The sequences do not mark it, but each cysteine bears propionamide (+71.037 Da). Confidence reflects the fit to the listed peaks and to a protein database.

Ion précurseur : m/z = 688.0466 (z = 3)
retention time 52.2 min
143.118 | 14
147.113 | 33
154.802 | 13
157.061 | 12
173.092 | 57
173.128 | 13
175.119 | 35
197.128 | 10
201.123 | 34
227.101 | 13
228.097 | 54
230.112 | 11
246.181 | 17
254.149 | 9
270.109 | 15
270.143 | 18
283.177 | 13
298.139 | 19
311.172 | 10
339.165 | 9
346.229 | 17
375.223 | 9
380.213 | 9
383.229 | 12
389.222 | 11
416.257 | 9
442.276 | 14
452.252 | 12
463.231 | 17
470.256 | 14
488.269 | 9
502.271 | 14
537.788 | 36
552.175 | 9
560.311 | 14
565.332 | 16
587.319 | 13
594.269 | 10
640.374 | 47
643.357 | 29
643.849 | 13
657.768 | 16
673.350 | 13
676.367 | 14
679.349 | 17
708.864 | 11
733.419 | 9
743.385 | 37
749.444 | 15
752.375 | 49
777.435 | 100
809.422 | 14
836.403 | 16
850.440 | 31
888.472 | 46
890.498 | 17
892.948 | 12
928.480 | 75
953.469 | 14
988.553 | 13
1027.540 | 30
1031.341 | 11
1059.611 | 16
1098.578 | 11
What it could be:
  RVSVPTHPEAVGDASLTVVK (prob. 99%)
Chemical formula: C90H152N26O29
Theoretical neutral mass: 2061.1219 Da
Error: -1.9 ppm
Backbone bonds with an ion: 12 of 19
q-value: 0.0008
Organism: Homo sapiens
Measured neutral mass: 2061.118 Da
Order taken from the database: R1-V4, P5-T6, P8-E9, G12-D13, L16-T17
Annotated peaks: y1 = 147.113, y3 2+ = 173.128, y2 = 246.181, int(PEA) = 298.139, b7-H2O 2+ = 380.213, int(VSVP) = 383.229, b7 2+ = 389.222, b4 = 442.276, b9 2+ = 502.271, b10 2+ = 537.788, b11 2+ = 587.319, b6 = 640.374, y13 2+ = 643.357, b13 2+ = 673.350, b14 2+ = 708.864, b15-H2O 2+ = 743.385, a7 = 749.444, b15 2+ = 752.375, b7 = 777.435, b17-H2O 2+ = 850.440, y10 = 988.553, y11 = 1059.611

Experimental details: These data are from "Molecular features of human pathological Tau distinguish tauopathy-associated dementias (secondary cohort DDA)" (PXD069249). Taxonomy: Homo sapiens. Conditions of this sample: material: brain tissue, Brodmann area 39; extract: sarkosyl-insoluble fraction; clinical group: progressive supranuclear palsy. Digestion enzyme: trypsin. Instrument used: Q Exactive HF. Fragmentation used: HCD.